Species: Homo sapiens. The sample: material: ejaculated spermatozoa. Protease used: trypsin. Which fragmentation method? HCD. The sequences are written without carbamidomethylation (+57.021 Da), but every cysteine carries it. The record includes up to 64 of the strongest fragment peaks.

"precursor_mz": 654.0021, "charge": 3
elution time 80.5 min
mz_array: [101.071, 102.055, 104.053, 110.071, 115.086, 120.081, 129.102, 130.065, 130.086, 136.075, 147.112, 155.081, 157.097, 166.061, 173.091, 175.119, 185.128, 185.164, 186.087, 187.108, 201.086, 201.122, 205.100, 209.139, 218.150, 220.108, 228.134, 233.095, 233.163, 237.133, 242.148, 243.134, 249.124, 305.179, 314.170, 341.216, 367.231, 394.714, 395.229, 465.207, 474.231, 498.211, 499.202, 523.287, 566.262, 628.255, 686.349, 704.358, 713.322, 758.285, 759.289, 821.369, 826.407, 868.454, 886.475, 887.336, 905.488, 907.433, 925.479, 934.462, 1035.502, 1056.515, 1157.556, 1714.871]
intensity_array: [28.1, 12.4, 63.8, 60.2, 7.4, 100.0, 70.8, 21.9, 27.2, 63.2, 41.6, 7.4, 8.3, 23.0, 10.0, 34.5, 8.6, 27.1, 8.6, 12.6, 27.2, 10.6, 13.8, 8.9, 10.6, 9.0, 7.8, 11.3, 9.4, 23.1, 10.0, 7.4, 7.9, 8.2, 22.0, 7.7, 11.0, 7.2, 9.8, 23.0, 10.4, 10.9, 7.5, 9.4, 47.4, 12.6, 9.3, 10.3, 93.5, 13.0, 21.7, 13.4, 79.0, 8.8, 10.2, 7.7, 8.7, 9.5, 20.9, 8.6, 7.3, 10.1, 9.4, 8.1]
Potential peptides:
#1 EALVQYVTMVIFTCSAK, 0.99
Formula: C88H142N20O26S2 | Explained intensity: 67% | Bonds covered: 13 of 16 | Protein match: Polyunsaturated fatty acid lipoxygenase ALOX15B (ALOX15B, O15296) | Position in protein: 536-552 | Protein's organism: Homo sapiens | Neutral mass: 1958.984 Da
Fragment annotation: imm(Q) (101.07); a1 (102.06); imm(M) (104.05); imm(F) (120.08); y1-H2O (129.10); y1-NH3 (130.09); imm(Y) (136.08); y1 (147.11); a2 (173.09); AL internal (185.13); b2 (201.09); y2-NH3 (201.12); TM-CO internal (205.10); y2 (218.15); VQ internal (228.13); TM internal (233.10); FT internal (249.12); y3 (305.18); b3 (314.17); LVQ internal (341.22); b4-H2O (395.23); y4 (465.21); b5-H2O (523.29); y5 (566.26); b6-H2O (686.35); b6 (704.36); y6 (713.32); y7 (826.41); b8-H2O (886.48); y8 (925.48); b9 (1035.50); y9 (1056.52); y10 (1157.56)